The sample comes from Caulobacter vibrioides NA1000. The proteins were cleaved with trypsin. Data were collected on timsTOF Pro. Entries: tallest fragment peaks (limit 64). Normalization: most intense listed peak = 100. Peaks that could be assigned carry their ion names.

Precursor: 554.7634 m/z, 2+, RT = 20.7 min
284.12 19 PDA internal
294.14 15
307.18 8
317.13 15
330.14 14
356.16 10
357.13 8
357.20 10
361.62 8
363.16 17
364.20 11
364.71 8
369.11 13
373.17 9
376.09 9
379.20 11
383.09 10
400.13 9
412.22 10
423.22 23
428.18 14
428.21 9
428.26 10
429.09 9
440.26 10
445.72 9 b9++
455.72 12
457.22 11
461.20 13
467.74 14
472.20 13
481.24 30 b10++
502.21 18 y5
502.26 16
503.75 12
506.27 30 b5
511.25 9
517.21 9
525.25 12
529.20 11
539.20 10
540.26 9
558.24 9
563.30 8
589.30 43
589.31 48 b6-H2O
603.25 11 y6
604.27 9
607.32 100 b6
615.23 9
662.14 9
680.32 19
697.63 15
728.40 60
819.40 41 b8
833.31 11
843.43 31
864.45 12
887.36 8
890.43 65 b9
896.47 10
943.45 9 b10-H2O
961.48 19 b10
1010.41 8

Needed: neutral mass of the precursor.
1107.512 Da = 2 × (m/z − 1.00728).

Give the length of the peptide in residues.
Residues: 11.

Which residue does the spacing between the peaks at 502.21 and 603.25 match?
Gap: 101.04 | Match: threonine (T) | Residue mass: 101.05

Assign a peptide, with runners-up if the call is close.
HTGPLTPDAAE (98%)

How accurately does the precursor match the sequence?
Theoretical m/z = 554.7671, thus error = -6.7 ppm.